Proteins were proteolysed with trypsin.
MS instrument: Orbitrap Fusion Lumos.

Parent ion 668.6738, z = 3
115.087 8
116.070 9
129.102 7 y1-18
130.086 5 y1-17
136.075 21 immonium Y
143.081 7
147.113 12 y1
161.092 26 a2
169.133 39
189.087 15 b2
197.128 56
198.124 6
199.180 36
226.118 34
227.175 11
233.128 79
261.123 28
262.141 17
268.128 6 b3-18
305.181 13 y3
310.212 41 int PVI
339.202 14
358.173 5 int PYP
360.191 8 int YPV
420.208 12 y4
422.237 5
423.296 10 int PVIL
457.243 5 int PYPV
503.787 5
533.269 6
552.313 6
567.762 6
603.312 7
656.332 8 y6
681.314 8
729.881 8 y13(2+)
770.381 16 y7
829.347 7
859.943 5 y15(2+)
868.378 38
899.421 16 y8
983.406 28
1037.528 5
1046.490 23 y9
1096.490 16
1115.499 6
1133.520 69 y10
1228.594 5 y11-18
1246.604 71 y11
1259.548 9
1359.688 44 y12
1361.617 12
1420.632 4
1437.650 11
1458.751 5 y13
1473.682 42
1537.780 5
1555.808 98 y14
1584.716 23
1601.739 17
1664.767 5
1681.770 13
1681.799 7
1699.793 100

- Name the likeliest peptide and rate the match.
  TSPYPVILSFENHVDSAK, probability 99%

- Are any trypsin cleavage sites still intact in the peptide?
  None present.